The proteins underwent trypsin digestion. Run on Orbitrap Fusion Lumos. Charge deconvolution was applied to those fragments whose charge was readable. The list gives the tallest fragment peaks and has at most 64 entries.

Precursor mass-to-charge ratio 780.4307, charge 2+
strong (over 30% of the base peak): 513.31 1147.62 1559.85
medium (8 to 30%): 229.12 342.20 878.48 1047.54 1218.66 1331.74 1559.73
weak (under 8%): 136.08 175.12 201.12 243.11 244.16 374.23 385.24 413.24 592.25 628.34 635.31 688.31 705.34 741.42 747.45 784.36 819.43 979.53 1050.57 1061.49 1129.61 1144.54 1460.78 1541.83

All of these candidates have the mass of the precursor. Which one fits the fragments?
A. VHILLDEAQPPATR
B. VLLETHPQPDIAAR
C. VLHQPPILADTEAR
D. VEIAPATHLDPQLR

VEIAPATHLDPQLR, candidate D. b and y ions matched: 2 for A, 2 for B, 2 for C and 16 for D.

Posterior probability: 0.99
Annotation:
- y1+, 175.12
- y4+, 513.31
- y5+, 628.34
- y6+, 741.42
- y7+, 878.48
- y8+, 979.53
- y9+, 1050.57
- y10+, 1147.62
- y11+, 1218.66
- y12+, 1331.74
- y13+, 1460.78
- b2+, 229.12
- b3+, 342.20
- b4+, 413.24
- b8+, 819.43
- b10+, 1047.54
- y10-H2O+, 1129.61
- a2+, 201.12
- a4+, 385.24
- p+, 1559.85
- internal PATHLD, 635.31